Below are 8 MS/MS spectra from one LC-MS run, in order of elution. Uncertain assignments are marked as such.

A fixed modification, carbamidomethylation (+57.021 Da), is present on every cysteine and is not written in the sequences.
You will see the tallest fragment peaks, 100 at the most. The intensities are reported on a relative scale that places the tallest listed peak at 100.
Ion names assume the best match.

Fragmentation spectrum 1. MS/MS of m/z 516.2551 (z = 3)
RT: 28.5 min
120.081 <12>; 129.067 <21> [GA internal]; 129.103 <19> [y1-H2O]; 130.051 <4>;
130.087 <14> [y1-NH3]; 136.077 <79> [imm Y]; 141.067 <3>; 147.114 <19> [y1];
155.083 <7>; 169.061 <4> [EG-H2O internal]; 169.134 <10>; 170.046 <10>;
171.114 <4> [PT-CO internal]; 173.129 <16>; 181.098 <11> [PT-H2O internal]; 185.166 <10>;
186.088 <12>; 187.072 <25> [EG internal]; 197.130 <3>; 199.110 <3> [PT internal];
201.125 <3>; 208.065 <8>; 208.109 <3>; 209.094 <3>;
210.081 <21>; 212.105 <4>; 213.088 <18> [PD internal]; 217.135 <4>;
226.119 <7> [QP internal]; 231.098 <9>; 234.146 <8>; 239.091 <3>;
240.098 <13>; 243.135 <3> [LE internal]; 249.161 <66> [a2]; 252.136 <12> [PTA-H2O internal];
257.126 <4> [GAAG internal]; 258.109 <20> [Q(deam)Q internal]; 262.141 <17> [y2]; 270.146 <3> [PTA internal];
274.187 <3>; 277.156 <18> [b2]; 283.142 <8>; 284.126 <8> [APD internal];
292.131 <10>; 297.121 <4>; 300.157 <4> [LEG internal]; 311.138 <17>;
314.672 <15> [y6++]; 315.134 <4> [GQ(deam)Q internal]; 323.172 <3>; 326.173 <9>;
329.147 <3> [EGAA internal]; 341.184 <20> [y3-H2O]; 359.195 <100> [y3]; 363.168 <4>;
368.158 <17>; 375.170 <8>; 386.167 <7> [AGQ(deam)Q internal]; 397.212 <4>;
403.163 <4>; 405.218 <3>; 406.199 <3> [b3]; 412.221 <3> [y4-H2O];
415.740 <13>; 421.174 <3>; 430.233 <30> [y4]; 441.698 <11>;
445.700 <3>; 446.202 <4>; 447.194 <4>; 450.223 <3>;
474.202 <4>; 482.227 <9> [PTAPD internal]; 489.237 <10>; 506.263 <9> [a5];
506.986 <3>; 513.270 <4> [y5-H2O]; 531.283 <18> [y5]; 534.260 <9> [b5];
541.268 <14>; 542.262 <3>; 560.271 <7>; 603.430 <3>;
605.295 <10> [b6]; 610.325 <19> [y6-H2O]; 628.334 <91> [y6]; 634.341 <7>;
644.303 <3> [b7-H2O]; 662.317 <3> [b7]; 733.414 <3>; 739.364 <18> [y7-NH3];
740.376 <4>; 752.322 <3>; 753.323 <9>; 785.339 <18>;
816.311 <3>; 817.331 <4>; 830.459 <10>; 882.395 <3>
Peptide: YLEGAAGQ(deam)QPTAPDK [60%] / YLEGAAGQQ(deam)PTAPDK [30%] / YLEGAAGQQPTAPDK picked at isotope +1 [5%]
From protein: Sodium-dependent phosphate transport protein 2B (SLC34A2, O95436) | Residues: 17-31

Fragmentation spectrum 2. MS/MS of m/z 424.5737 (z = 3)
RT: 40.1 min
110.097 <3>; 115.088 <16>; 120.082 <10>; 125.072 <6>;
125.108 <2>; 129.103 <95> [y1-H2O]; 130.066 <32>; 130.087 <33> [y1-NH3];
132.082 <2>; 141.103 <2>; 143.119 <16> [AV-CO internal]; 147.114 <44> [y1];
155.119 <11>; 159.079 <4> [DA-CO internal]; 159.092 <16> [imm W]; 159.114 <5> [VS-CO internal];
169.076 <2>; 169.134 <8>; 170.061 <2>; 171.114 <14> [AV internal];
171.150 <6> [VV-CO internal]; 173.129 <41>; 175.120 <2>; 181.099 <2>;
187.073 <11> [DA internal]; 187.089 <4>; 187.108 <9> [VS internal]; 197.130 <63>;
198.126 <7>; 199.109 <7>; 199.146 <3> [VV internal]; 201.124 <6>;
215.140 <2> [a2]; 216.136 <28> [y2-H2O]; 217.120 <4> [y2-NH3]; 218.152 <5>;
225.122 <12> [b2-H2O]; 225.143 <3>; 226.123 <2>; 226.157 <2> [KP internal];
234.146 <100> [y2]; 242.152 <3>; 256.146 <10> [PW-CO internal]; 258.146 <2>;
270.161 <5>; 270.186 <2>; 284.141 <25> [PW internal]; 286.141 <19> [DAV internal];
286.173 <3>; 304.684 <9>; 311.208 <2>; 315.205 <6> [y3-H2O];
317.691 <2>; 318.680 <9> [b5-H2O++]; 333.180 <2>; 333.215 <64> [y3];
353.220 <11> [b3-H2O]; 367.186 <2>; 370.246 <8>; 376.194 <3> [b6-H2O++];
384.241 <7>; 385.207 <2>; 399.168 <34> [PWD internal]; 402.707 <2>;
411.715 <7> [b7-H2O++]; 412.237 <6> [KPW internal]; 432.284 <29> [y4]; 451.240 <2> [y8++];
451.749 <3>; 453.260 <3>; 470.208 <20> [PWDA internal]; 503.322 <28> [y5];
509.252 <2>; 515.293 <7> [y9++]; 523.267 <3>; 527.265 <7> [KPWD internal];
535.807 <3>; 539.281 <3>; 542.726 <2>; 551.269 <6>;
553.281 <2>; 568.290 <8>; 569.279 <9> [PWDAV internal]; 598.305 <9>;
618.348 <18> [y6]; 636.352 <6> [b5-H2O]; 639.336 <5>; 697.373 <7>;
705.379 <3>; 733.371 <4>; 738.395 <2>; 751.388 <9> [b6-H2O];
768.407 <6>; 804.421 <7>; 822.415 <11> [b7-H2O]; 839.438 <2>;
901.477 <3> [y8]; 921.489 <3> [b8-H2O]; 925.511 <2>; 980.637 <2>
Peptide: (ac)-SLKPWDAVVSK [99%]
Modified residues: acetylation on the N-terminus | Theoretical neutral mass: 1270.6921 Da | Bonds covered: 8 of 10 | From protein: Sodium-dependent phosphate transport protein 2B (SLC34A2, O95436) | Residues: 599-609

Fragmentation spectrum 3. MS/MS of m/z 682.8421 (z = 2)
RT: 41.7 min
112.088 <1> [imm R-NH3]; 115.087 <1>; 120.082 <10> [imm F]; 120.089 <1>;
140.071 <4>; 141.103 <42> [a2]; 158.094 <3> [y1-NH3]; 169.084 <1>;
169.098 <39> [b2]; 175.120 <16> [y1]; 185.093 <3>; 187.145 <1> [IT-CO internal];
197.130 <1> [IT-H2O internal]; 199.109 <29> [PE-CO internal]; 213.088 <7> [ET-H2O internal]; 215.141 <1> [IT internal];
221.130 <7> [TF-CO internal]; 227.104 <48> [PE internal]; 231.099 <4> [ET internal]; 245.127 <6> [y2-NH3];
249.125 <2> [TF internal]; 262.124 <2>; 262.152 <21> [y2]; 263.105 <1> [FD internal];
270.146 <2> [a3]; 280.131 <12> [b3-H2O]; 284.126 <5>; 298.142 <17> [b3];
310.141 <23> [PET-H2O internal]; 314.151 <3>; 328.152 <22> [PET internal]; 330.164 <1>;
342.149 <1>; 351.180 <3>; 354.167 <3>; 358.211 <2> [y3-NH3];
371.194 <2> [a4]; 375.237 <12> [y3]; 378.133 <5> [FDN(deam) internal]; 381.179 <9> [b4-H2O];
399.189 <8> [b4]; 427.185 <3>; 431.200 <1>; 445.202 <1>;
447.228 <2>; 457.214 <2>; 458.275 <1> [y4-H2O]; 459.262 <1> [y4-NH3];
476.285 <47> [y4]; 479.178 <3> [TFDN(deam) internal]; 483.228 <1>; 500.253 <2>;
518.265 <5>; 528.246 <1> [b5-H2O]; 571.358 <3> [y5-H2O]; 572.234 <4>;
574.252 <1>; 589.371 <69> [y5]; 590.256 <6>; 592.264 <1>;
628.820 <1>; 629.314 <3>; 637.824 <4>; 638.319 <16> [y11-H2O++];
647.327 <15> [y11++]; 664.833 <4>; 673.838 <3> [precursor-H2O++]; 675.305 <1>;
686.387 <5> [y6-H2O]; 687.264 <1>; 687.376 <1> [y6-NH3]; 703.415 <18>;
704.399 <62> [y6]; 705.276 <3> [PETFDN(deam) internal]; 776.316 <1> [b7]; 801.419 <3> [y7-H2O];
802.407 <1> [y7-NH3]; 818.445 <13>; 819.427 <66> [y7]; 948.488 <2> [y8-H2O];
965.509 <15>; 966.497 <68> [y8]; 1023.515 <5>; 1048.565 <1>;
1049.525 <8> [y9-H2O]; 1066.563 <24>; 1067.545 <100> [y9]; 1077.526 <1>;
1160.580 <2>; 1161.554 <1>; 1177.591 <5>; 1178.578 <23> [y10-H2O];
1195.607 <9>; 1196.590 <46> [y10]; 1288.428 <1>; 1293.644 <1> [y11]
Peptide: APETFDN(deam)ITISR [99%]
Modified residues: deamidation on N7 | Theoretical neutral mass: 1363.6620 Da | Bonds covered: 11 of 11 | From protein: Sodium-dependent phosphate transport protein 2B (SLC34A2, O95436) | Residues: 661-672

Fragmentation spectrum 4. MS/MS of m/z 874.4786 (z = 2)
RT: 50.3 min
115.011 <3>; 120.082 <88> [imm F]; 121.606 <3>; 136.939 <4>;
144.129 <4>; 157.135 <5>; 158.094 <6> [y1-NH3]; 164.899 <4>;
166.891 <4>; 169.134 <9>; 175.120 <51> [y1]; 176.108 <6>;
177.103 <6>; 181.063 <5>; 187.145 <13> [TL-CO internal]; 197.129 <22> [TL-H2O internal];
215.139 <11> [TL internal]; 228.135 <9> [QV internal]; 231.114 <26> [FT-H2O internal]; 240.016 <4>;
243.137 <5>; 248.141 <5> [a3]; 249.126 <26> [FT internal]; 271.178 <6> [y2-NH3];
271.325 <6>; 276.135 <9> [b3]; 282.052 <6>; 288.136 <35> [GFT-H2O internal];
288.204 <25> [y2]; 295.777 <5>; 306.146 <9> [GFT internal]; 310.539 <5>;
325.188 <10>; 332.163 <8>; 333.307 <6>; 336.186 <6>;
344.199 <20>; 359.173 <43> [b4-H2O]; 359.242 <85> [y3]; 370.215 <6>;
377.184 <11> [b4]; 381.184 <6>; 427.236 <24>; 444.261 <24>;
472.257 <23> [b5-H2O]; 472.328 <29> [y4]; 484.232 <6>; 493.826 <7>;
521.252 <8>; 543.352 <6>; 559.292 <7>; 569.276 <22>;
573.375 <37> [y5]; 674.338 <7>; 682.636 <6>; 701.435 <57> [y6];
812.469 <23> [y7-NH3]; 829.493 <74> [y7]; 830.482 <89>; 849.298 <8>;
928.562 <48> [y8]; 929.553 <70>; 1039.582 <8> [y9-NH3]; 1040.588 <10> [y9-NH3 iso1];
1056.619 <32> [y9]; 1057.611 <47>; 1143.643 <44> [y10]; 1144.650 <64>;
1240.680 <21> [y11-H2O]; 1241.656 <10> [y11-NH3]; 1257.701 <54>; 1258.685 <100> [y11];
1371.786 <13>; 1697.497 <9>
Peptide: AGFTLN(deam)SQVQQTIALR [65%] / AGFTLNSQ(deam)VQQTIALR [25%]
From protein: Calpain-8 (CAPN8, A6NHC0) | Residues: 637-652

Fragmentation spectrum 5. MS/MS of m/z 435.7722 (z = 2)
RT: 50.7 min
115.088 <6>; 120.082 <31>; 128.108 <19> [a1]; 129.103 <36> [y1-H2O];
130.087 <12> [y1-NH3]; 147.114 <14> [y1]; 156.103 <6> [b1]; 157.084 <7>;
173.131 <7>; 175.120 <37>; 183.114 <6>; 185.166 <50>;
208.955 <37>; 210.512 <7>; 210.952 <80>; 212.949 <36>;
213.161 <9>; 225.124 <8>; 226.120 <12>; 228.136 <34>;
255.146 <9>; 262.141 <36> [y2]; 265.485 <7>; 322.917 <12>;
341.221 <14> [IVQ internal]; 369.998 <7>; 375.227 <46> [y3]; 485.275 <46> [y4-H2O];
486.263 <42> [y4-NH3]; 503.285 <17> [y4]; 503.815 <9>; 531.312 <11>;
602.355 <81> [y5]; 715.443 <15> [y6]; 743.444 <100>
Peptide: (ac)-LIVQLDK [99%]
Modified residues: acetylation on the N-terminus | Theoretical neutral mass: 869.5222 Da | Bonds covered: 6 of 6 | From protein: Sodium-dependent phosphate transport protein 2B (SLC34A2, O95436) | Residues: 274-280

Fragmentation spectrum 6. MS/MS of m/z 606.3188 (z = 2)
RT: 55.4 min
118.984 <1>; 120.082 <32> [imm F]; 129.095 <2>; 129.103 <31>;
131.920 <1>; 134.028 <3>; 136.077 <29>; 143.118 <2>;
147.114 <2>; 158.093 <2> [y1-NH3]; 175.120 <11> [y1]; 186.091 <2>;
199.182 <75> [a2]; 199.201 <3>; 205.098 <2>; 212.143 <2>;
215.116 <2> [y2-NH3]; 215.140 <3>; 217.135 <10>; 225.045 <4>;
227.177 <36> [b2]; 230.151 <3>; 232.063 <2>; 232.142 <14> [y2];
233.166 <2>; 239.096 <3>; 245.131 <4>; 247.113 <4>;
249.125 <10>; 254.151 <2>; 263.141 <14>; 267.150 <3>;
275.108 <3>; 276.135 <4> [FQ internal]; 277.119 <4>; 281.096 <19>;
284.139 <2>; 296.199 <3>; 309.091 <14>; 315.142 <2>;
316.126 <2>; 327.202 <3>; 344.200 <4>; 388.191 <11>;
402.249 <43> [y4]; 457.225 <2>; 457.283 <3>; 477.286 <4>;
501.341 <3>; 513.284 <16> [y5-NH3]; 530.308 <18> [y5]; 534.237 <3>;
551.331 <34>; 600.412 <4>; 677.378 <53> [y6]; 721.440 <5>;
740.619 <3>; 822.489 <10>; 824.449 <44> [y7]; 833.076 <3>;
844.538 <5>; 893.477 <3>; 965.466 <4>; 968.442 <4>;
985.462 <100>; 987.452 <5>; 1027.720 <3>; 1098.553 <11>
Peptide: ILCFFQGIGR picked at isotope +1 [45%] / ILCFFQ(deam)GIGR [45%]
From protein: Sodium-dependent phosphate transport protein 2B (SLC34A2, O95436) | Residues: 91-100

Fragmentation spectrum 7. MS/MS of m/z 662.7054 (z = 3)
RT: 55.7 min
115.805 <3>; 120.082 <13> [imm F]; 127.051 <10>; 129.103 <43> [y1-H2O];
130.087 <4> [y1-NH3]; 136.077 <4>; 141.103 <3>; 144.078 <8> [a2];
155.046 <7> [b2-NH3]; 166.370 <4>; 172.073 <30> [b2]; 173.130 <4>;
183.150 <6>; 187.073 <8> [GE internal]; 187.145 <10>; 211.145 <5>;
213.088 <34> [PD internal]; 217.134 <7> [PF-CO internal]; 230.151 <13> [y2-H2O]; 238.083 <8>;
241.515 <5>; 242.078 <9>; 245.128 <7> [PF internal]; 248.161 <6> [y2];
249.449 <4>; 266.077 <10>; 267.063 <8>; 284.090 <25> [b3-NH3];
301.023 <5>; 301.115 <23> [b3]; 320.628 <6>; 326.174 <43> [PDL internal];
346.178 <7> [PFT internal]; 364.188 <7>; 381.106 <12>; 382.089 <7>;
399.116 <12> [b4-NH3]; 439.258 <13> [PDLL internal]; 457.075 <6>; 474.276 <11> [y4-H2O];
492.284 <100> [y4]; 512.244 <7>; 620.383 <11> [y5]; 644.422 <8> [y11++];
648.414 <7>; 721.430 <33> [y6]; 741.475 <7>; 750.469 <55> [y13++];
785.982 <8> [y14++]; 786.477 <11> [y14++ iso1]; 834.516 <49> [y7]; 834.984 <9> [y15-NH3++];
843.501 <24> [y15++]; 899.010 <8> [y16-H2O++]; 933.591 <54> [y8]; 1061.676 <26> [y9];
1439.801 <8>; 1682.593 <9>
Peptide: NGEDAPDLLKVITKPFTK [99%]
Modified residues: none | Theoretical neutral mass: 1985.0833 Da | Bonds covered: 12 of 17 | From protein: Sodium-dependent phosphate transport protein 2B (SLC34A2, O95436) | Residues: 256-273

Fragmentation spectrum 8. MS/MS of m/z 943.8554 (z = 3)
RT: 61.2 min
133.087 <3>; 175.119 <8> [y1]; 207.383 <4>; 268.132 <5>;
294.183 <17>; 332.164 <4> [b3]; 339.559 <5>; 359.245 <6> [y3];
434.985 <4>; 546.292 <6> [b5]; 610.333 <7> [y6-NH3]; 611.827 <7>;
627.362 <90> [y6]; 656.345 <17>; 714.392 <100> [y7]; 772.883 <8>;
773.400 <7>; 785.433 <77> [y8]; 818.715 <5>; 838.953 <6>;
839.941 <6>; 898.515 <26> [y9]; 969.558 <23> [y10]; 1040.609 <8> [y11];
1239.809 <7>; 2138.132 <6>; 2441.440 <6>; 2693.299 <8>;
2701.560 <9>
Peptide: AYPLTLGSN(deam)IGTTTTAILAALASPGNALR [90%]
Modified residues: deamidation on N9 | Theoretical neutral mass: 2828.5284 Da | Bonds covered: 10 of 28 | From protein: Sodium-dependent phosphate transport protein 2B (SLC34A2, O95436) | Residues: 454-482

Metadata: organism=Homo sapiens. Proteins were proteolysed with trypsin. Precursors were fragmented using HCD.